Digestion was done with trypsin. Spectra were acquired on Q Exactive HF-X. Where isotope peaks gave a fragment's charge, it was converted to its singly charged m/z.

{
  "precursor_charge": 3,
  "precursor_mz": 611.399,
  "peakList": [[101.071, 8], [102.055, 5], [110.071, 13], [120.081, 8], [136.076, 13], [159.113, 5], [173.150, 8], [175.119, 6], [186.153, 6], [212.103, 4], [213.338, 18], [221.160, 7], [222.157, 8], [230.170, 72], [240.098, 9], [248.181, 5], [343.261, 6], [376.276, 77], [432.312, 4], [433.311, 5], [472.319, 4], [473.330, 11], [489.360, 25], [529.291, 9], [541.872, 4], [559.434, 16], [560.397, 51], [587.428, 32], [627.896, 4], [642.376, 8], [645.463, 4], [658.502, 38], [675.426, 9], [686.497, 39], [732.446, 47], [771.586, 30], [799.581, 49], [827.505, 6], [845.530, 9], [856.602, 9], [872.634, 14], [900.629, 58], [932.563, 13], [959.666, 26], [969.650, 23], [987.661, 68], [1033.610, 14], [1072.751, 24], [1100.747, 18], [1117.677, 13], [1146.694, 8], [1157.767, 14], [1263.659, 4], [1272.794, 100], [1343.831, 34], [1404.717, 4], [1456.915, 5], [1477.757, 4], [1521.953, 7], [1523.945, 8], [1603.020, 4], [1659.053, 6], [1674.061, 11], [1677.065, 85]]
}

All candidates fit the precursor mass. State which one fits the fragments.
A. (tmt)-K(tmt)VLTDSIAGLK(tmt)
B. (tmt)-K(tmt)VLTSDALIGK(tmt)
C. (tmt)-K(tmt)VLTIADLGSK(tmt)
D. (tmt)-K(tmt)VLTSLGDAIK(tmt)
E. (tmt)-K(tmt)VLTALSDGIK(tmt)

D.

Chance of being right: 99%
Matched peaks: 230.170 = intact tag; 376.276 = y1; 489.360 = y2; 541.872 = b6-H2O++; 559.434 = a1; 560.397 = y3; 587.428 = b1; 627.896 = b8-H2O++; 658.502 = a2; 675.426 = y4; 686.497 = b2; 732.446 = y5; 771.586 = a3; 799.581 = b3; 845.530 = y6; 872.634 = a4; 900.629 = b4; 932.563 = y7; 959.666 = a5; 969.650 = b5-H2O; 987.661 = b5; 1033.610 = y8; 1072.751 = a6; 1100.747 = b6; 1146.694 = y9; 1157.767 = b7; 1272.794 = b8; 1343.831 = b9; 1456.915 = b10